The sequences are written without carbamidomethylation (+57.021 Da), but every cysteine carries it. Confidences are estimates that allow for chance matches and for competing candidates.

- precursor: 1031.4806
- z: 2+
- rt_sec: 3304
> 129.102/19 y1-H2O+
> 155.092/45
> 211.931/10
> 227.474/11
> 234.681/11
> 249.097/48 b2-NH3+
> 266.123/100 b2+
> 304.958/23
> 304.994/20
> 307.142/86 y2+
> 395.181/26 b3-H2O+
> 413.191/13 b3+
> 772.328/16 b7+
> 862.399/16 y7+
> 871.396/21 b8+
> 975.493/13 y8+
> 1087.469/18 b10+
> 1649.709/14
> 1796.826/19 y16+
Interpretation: HQFSSNAVTDINLDNVCK (probable, 90%)
Modifications: only the fixed ones
Elemental formula: C86H136N26O31S
Calculated monoisotopic mass: 2060.9586 Da
Precursor mass error: -5.8 ppm
Matched intensity: 75%
Cleavages seen: 7 of 17
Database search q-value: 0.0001
Organism: Mus musculus
Neutral mass: 2060.947 Da
Order taken from the database: H1-Q2, S4-A7, T9-D10, N12-V16, C17-K18

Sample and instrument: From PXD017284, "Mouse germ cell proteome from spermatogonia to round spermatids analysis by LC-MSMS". Biological source: Mus musculus. Experimental condition: material: male germ cells; fraction: fraction 2. Proteins were cut into peptides with trypsin. Note that the data were acquired on Q Exactive HF with HCD fragmentation.